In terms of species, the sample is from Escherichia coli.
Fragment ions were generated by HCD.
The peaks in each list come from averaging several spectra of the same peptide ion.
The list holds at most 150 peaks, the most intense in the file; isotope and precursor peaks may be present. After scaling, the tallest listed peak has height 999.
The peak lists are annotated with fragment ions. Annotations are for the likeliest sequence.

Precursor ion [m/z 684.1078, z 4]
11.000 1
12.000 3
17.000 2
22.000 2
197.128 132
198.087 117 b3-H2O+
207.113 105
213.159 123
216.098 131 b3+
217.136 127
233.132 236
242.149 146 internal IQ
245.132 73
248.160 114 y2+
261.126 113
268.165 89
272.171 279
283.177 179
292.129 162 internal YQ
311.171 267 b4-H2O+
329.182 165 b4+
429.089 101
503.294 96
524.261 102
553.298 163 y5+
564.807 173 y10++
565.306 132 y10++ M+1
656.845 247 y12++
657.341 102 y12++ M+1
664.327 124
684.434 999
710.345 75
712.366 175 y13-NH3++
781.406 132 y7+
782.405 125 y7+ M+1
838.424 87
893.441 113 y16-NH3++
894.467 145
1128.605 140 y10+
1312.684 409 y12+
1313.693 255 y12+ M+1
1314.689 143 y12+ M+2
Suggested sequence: GASIITTSSIQAYQPSPHLLDYAATK - fairly high
Modified residues: none
Molecular formula: C122H193N31O40
Cleavages seen: 7 of 25
Protein: Uncharacterized oxidoreductase YghA (yghA, P0AG84)
Residues the ladder does not order: G1-S3, I5-Q14, P15-S16, P17-L19, L20-D21, Y22-A24, T25-K26